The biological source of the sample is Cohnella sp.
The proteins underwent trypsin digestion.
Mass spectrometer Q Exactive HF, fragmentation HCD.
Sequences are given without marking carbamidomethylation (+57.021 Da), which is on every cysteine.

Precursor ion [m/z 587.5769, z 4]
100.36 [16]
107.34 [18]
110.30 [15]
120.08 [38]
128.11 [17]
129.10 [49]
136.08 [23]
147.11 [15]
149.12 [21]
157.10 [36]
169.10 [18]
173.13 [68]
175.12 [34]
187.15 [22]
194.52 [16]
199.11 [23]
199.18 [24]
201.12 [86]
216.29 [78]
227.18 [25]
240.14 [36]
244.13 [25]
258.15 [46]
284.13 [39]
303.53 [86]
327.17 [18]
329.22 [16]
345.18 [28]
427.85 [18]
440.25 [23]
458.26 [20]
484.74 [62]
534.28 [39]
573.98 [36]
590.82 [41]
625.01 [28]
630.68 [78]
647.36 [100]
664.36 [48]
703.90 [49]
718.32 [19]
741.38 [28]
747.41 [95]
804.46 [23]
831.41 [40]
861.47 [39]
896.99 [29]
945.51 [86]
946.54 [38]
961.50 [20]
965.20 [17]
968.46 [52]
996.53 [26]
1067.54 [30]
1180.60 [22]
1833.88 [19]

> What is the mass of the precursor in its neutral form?
2346.278 Da. Working: subtract the proton mass 1.00728 from the m/z, then multiply by 4.

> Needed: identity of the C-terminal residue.
That is arginine (R).

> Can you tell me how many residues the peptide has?
21 amino acid residues.

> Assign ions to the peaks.
y1 +R at 175.12, y6 at 831.41, y7 +H at 968.46, y7 2+ at 484.74, y8 +V at 1067.54, y8 2+ at 534.28, y9 2+ +L at 590.82, y10 2+ +L at 647.36, y11 2+ +I at 703.90, y12 2+ +S at 747.41, y14 2+ +DL at 861.47, y15 2+ +A at 896.99, y16 2+ +P at 945.51, y16 3+ at 630.68, y17 3+ +T at 664.36, b2 +IS at 201.12, b3 +G at 258.15, b5 +VT at 458.26, b8 +PAD at 741.38, b3-H2O at 240.14, b5-H2O at 440.25, a2 at 173.13, internal GV-CO at 129.10, internal GV at 157.10, internal PA at 169.10, internal TP at 199.11, internal IL-CO at 199.18, internal IL at 227.18, internal SGV at 244.13, internal PAD at 284.13, internal SGVT at 345.18, Y immonium at 136.08

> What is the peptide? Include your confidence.
  ISGVTPADLSILLVHLEHYNR (99%)

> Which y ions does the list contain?
y1, y6, y7, y8, y9, y10, y11, y12, y14, y15, y16 and y17.

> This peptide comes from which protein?
tRNA uridine 5-carboxymethylaminomethyl modification enzyme MnmG (mnmG, A0A3D9KB70, Cohnella phaseoli), residues 605 to 625; number of other genes with the same peptide: 1.